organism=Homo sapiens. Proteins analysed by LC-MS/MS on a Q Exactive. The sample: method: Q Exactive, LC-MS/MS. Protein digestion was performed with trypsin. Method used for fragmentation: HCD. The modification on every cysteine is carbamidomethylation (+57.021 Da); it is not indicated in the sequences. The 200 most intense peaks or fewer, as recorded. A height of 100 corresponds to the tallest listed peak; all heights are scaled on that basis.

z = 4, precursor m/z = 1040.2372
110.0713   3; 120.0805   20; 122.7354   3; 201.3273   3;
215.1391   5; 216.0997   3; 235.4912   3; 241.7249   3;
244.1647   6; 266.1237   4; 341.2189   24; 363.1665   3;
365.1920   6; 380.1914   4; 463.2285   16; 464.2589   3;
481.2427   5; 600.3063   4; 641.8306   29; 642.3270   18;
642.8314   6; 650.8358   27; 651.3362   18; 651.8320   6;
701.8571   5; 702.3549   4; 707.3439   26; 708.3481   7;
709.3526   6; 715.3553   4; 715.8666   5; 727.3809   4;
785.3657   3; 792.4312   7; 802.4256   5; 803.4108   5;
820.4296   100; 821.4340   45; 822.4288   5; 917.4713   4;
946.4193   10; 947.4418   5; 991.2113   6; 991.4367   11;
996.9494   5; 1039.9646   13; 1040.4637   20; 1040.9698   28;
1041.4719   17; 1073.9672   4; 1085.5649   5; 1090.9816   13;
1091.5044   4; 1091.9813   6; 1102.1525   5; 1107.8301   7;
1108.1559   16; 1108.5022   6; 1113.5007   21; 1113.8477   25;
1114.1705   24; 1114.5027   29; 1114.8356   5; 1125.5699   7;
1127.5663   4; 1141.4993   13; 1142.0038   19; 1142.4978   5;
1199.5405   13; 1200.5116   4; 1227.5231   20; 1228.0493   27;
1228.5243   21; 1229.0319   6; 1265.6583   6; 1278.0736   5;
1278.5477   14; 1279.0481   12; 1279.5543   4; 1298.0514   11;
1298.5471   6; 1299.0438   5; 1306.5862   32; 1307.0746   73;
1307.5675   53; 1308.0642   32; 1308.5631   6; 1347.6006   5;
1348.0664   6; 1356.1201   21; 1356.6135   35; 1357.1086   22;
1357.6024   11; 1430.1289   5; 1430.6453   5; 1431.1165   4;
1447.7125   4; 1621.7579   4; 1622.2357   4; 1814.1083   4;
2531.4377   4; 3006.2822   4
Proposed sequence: HQVVQDLPPANTFVGTGDTTSTGSEQYSDYSYRTNPPK - confident, 99%
Modifications: none
Formula: C180H269N49O65
Monoisotopic mass: 4156.9250 Da
Bonds covered: 20 of 37
From protein: Protocadherin-1 (PCDH1, Q08174)
Organism: Homo sapiens
Fragment annotation: 244.1647 y2, 341.2189 y3, 1125.5699 y9, 946.4193 y16++, 996.9494 y17++, 1090.9816 y19++, 1141.4993 y20++, 1227.5231 y22++, 1278.0736 y23++, 1306.5862 y24++, 1356.1201 y25++, 1113.5007 y31+++, 266.1237 b2, 365.1920 b3, 464.2589 b4, 707.3439 b6, 820.4296 b7, 917.4713 b8, 1085.5649 b10, 600.3063 b11++, 650.8358 b12++, 1447.7125 b13, 802.4256 b15++, 1298.0514 y24-NH3++, 1347.6006 y25-NH3++, 803.4108 b7-NH3, 641.8306 b12-H2O++, 715.3553 b13-H2O++, 715.8666 b13-NH3++, 792.4312 a7, 363.1665 internal NTF, 380.1914 internal PPAN, 110.0713 Imm-H, 120.0805 Imm-F, 642.3270 b12-H2O++ iso1, 642.8314 b12-H2O++ iso2, 651.3362 b12++ iso1, 651.8320 b12++ iso2, 708.3481 b6 iso1, 709.3526 b6 iso2, 821.4340 b7 iso1, 1142.0038 y20++ iso1, 1142.4978 y20++ iso2, 1298.5471 y24-NH3++ iso1, 1299.0438 y24-NH3++ iso2, 1356.6135 y25++ iso1, 1357.1086 y25++ iso2, 1357.6024 y25++ iso3